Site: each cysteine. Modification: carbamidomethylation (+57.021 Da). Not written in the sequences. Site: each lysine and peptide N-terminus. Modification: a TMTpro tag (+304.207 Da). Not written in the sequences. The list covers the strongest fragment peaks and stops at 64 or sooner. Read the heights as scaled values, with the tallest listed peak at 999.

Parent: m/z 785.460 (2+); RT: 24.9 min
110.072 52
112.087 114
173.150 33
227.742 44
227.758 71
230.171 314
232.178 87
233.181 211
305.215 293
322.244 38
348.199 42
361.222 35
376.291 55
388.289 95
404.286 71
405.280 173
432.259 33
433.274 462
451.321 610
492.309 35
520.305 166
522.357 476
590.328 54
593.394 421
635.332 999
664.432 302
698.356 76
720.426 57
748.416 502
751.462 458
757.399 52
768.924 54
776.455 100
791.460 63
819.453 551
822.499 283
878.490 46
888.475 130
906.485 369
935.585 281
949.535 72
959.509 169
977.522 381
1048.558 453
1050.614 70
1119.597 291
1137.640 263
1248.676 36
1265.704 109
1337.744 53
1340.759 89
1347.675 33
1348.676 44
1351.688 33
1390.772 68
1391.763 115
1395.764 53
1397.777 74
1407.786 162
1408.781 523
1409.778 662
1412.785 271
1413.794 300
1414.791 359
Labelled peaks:
- 635.332: b3
- 451.321: y1
- 819.453: b5
- 748.416: b4
- 522.357: y2
- 433.274: b1
- 751.462: y5
- 1048.558: b8
- 593.394: y3
- 977.522: b7
- 906.485: b6
- 664.432: y4
- 305.215: tag ion
- 1119.597: b9
- 822.499: y6
- 935.585: y7
- 1137.640: y9
- 405.280: a1
- 959.509: b7-H2O
- 520.305: b2
- 888.475: b6-H2O
- 776.455: prec-H2O(2+)
- 1050.614: y8
- 791.460: a5
- 720.426: a4
- 878.490: a6
- 492.309: a2
Suggested sequence: QSDLASAAAK, probability 0.99
PTMs: only the fixed ones
Calculated mass: 1568.9019 Da
Cleavages seen: 9 of 9
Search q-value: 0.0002
Source protein: Integrator complex subunit 4 (INTS4, Q96HW7)
Position in protein: 689-698
Measured neutral mass: 1568.905 Da
Stretches of unproven order: none

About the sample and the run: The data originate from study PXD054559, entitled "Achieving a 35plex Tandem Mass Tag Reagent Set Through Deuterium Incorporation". Derived from Homo sapiens. Sample conditions: material: cells. Enzymatic digestion was performed using trypsin. Fragmentation method: HCD.